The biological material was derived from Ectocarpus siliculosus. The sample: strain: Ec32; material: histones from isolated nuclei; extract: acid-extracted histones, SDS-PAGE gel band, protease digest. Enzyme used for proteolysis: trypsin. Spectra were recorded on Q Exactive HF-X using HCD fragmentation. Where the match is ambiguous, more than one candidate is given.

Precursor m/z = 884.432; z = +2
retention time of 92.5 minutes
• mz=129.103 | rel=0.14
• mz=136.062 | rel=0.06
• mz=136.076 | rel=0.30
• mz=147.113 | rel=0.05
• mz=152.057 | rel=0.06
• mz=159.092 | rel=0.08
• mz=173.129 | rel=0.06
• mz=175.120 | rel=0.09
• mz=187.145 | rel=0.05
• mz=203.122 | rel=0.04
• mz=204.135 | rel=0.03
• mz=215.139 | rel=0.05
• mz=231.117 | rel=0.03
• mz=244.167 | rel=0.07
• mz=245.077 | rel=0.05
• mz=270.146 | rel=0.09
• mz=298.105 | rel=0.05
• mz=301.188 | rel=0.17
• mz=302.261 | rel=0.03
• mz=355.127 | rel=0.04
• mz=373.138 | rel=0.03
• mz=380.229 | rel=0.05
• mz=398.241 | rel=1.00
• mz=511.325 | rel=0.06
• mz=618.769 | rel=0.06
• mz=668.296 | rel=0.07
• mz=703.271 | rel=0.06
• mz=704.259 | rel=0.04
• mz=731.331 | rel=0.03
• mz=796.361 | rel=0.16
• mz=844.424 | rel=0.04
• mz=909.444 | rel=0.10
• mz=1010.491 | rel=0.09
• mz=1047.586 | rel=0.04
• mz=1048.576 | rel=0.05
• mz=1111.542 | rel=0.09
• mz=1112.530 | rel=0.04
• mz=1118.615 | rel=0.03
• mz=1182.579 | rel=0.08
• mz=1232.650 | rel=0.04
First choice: EDAGYNAFELFLPPGK (confidence 99%)
Modifications: none
Molecular formula: C83H118N18O25
Monoisotopic mass: 1766.8516 Da
Intensity explained: 57%
Backbone bonds with an ion: 8 of 15
From protein: S/T kinase 16 (PK, D7G617)
Position in protein: 32-47
Species: Ectocarpus siliculosus
Order taken from the database: E1-D2, A3-G4, Y5-A7, F8-F11
Fragment annotation: y1-H2O = 129.103; Y immonium = 136.076; y1 = 147.113; y2 = 204.135; b2 = 245.077; b3-H2O = 298.105; y3 = 301.188; b4-H2O = 355.127; b4 = 373.138; y4-H2O = 380.229; y4 = 398.241; y5 = 511.325; b7-H2O = 703.271; b7-NH3 = 704.259; y9 = 1047.586